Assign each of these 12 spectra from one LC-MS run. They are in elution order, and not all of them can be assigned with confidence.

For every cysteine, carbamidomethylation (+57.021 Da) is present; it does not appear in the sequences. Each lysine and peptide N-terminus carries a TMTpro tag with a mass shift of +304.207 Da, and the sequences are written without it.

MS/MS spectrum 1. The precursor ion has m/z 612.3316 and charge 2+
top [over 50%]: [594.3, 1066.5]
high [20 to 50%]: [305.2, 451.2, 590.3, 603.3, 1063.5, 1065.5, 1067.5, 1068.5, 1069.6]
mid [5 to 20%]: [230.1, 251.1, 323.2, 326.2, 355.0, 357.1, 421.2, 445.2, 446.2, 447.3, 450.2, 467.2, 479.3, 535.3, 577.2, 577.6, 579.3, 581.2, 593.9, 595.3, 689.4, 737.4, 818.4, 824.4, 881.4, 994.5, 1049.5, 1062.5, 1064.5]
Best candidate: TETTSGPAR
Match confidence: probable
Fragment assignments:
ion	m/z
y_7	689.4
y_8	818.4
b_2	535.3
b_4	737.4
b_5	824.4
b_6	881.4
b_8	1049.5
y_3-NH3	326.2
precursor-H2O++	603.3

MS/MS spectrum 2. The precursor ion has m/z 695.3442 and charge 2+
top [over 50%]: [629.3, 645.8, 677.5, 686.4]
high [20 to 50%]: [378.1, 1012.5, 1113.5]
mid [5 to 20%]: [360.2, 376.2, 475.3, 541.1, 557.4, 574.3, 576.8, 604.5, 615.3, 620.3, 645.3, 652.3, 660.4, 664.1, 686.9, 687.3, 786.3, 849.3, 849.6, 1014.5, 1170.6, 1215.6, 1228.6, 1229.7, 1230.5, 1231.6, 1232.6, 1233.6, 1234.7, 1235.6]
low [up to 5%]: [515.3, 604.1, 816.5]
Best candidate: AVESGTYTGSN
Match confidence: secure
Fragment assignments:
ion	m/z
y_4	378.1
y_5	541.1
y_8	786.3
y_10	1014.5
b_1	376.2
b_2	475.3
b_3	604.5
b_6	849.3
b_7	1012.5
b_8	1113.5
b_9	1170.6
y_4-H2O	360.2
a_10	1229.7
precursor-H2O++	686.4

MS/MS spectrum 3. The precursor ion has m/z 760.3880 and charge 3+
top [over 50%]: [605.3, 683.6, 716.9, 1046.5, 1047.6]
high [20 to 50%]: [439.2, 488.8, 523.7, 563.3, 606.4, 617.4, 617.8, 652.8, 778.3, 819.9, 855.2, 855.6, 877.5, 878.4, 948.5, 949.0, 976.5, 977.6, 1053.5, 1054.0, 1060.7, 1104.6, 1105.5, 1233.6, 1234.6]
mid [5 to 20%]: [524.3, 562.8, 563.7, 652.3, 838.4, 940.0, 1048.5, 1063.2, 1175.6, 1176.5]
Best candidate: AGDTEVVQEPTDQPYGIR
Match confidence: probable
Fragment assignments:
ion	m/z
y_5	605.3
y_9	1046.5
y_9++	523.7
y_10	1175.6
y_11++	652.3
b_5	778.3
b_6	877.5
b_6++	439.2
b_7	976.5
b_8	1104.6
b_9	1233.6
b_9++	617.4
b_13++	838.4
b_17++	1053.5
y_5 M+1	606.4
b_6 M+1	878.4
b_8 M+1	1105.5
b_9 M+1	1234.6

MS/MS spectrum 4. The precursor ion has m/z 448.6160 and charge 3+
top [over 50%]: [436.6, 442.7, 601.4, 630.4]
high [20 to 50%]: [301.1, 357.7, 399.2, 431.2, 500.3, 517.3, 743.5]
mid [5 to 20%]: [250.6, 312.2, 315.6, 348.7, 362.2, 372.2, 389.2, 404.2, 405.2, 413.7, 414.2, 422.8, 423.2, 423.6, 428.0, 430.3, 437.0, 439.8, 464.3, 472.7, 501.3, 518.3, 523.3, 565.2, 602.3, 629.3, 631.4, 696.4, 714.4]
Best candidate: VILLTTSHR
Match confidence: secure
Fragment assignments:
ion	m/z
y_2	312.2
y_3	399.2
y_4	500.3
y_4++	250.6
y_5	601.4
y_5++	301.1
y_6	714.4
y_6++	357.7
y_7++	414.2
b_1	404.2
b_2	517.3
b_3	630.4
b_4	743.5
b_4++	372.2
b_5++	422.8
y_6-H2O	696.4
y_6-H2O++	348.7
b_6-H2O++	464.3
precursor-H2O+++	442.7
y_4 M+1	501.3
b_2 M+1	518.3
y_5 M+1	602.3
b_3 M+1	631.4

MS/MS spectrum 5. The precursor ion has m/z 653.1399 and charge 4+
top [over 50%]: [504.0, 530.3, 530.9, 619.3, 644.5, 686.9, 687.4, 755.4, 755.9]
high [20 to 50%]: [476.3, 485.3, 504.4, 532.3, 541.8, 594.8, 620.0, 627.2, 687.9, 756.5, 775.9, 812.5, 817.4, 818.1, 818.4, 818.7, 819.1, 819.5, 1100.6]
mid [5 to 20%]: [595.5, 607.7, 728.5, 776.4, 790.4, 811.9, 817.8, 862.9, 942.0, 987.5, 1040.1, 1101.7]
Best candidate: NIPVGTTLHAIELRPGGGAK
Match confidence: uncertain
Other candidates: NIPVGTTIHAIELRPGGGAK - uncertain
These differ only by I and L, which have the same mass.
Fragment assignments for the first candidate:
ion	m/z
y_6	790.4
y_11++	686.9
y_12++	755.4
y_13++	811.9
y_14++	862.9
y_16++	942.0
y_18++	1040.1
b_2	532.3
b_4	728.5
b_8	1100.6
b_12++	775.9
b_14+++	607.7
a_2 or y_2-H2O	504.4
b_9++ or y_4-NH3	619.3
b_7 or b_16++	987.5
b_8 M+1	1101.7

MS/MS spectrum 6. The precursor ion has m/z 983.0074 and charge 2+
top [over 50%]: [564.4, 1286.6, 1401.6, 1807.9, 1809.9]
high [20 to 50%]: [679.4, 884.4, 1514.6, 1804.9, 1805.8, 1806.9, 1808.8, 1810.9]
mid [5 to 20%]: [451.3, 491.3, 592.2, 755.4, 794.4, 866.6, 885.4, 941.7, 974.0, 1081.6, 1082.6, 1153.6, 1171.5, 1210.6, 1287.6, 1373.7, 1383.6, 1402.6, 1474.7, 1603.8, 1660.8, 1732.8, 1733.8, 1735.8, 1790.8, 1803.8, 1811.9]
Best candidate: GETYETWDDLK
Match confidence: secure
Fragment assignments:
ion	m/z
y_1	451.3
y_2	564.4
y_3	679.4
y_4	794.4
y_6	1081.6
y_7	1210.6
y_8	1373.7
y_9	1474.7
y_10	1603.8
b_2	491.3
b_3	592.2
b_4	755.4
b_5	884.4
b_7	1171.5
b_8	1286.6
b_9	1401.6
b_10	1514.6
b_7-H2O	1153.6
b_9-H2O	1383.6
precursor-H2O++	974.0
b_5 M+1	885.4
y_6 M+1	1082.6
b_8 M+1	1287.6
b_9 M+1	1402.6

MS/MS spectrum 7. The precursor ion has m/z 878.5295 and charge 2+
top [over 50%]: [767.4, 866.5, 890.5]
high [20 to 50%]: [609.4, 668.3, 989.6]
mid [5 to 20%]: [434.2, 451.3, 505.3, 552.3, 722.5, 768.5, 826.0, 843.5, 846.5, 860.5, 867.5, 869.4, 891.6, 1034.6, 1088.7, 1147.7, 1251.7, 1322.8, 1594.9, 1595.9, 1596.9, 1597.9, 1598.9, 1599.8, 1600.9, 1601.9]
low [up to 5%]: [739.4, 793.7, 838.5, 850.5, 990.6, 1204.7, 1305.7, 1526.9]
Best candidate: EAYVVPAIGTK
Match confidence: secure
Fragment assignments:
ion	m/z
y_1	451.3
y_2	552.3
y_3	609.4
y_4	722.5
y_6	890.5
y_7	989.6
y_8	1088.7
y_9	1251.7
y_10	1322.8
b_1	434.2
b_2	505.3
b_3	668.3
b_4	767.4
b_5	866.5
b_7	1034.6
b_8	1147.7
b_9	1204.7
a_4	739.4
a_5	838.5
precursor-H2O++	869.4
b_4 M+1	768.5
b_5 M+1	867.5
y_6 M+1	891.6
y_7 M+1	990.6

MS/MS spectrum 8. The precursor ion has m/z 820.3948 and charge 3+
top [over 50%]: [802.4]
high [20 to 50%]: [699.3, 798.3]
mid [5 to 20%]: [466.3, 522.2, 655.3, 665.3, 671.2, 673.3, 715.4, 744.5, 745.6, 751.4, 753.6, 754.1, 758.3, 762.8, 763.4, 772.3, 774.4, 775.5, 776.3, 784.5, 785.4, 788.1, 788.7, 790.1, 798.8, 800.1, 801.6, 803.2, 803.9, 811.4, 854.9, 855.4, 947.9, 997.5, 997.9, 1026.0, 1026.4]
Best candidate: EAGASESVCEEAALDAVGAYR
Match confidence: uncertain
Fragment assignments:
ion	m/z
y_4	466.3
y_7	751.4
b_13++	798.3
b_14++	854.9
b_16++	947.9
b_17++	997.5
b_18++	1026.0
b_12++ or y_14++	762.8

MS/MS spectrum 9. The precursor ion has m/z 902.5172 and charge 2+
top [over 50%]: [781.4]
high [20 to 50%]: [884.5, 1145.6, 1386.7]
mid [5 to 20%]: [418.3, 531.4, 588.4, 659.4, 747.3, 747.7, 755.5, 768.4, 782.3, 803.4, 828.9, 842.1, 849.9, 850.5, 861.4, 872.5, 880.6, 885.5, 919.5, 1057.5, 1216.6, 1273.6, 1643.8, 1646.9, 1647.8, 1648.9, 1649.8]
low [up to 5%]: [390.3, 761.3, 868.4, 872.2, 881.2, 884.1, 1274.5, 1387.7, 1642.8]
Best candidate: LLGAPEGDFQLIAR
Match confidence: probable
Fragment assignments:
ion	m/z
y_6	747.3
y_8	919.5
y_10	1145.6
y_11	1216.6
y_12	1273.6
y_13	1386.7
b_1	418.3
b_2	531.4
b_3	588.4
b_4	659.4
b_8	1057.5
a_1	390.3
y_12 M+1	1274.5
y_13 M+1	1387.7

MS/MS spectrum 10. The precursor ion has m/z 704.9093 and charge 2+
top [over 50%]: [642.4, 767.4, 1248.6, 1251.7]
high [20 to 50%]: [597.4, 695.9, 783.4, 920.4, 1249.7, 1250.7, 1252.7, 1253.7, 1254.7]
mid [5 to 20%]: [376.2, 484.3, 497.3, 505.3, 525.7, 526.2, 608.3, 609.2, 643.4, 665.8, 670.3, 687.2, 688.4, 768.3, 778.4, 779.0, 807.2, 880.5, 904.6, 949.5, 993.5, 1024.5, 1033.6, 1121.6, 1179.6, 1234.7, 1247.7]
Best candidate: AEFDLLGALR
Match confidence: secure
Fragment assignments:
ion	m/z
y_6	642.4
y_8	904.6
y_9	1033.6
b_1	376.2
b_2	505.3
b_4	767.4
b_5	880.5
b_6	993.5
b_8	1121.6
b_9	1234.7
precursor-H2O++	695.9
y_6 M+1	643.4
b_4 M+1	768.3

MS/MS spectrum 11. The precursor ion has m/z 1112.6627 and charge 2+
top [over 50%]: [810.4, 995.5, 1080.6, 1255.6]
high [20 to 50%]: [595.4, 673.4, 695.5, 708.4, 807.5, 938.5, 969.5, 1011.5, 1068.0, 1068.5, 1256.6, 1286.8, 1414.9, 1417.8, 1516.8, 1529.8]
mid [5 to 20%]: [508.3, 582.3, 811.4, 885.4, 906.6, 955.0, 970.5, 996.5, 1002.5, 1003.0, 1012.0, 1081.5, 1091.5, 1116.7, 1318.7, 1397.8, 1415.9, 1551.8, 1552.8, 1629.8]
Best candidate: NYIDQGIPLVVLSGK
Match confidence: secure
Fragment assignments:
ion	m/z
y_2	508.3
y_3	595.4
y_4	708.4
y_5	807.5
y_6	906.6
y_8	1116.7
y_10	1286.8
y_11	1414.9
y_12	1529.8
b_2	582.3
b_3	695.5
b_4	810.4
b_5	938.5
b_6	995.5
b_9	1318.7
b_10	1417.8
b_11	1516.8
b_12	1629.8
y_11-NH3	1397.8
b_7-NH3	1091.5
b_4 M+1	811.4
b_6 M+1	996.5
y_11 M+1	1415.9

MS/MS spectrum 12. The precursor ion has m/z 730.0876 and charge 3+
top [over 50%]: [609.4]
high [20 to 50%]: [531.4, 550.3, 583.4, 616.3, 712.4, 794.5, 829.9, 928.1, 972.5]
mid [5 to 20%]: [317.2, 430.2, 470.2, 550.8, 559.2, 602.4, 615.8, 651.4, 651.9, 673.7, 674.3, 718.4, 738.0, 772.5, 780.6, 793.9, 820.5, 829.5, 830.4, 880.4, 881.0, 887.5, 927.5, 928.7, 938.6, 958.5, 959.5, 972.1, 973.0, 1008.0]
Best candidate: SVELSPTVLADGLATLAAR
Match confidence: probable
Fragment assignments:
ion	m/z
y_3	317.2
y_4	430.2
y_5	531.4
y_6	602.4
y_8	772.5
y_9	887.5
y_10	958.5
b_5	820.5
b_9++	615.8
b_10++	651.4
b_13++	793.9
b_14++	829.9
b_17++	972.1

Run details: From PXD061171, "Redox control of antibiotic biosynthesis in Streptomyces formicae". The sample was prepared from Streptomyces formicae. Conditions of this sample: material: whole-cell biomass; medium: SFM agar; time: 5 days growth. The peptides come from proteins digested with trypsin. Instrument: Orbitrap Eclipse (fragmentation by CID). The fragment scans are low resolution (about ±0.5 m/z).